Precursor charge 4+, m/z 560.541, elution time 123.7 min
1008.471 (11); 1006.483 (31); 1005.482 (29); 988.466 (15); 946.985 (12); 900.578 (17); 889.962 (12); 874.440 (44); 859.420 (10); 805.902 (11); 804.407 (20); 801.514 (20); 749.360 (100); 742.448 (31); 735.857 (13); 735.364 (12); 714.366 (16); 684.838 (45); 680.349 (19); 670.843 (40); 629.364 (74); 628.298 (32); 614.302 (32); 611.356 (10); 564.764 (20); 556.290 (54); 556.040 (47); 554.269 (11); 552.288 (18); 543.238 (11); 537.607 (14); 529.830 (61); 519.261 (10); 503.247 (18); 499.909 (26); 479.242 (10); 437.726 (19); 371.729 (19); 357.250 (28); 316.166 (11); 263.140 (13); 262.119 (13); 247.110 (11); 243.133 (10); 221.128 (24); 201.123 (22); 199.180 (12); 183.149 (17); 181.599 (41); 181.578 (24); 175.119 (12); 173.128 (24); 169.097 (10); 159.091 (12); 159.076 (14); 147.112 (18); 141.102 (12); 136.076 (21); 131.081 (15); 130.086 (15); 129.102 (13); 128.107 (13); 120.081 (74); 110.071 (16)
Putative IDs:
* VTFNGLNQMIVIELGTNPLK with a calcium ion in place of two protons (+37.947 Da) (unlocalised) 40%
Fragment annotation: 147.112 = y1, 357.250 = y3, 629.364 = y6, 742.448 = y7, 371.729 = y7++, 804.407 = y14++, 201.123 = b2, 519.261 = b5, 874.440 = b8, 1005.482 = b9, 129.102 = y1-H2O, 130.086 = y1-NH3, 611.356 = y6-H2O, 503.247 = y9-NH3++, 552.288 = y10-H2O++, 988.466 = b9-NH3, 173.128 = a2, 556.040 = precursor-H2O++++, 556.290 = precursor-NH3++++, 120.081 = imm(F), 1006.483 = b9 13C

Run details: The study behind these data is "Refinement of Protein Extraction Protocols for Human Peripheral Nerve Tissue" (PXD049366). Origin (species): Homo sapiens. Sample details: material: sural nerve tissue, fresh frozen; extract: RIPA buffer then 8 M urea, Bullet Blender; dose: 4700 µg tissue. The digestion used trypsin. Note that the data were acquired on Orbitrap Eclipse with HCD fragmentation.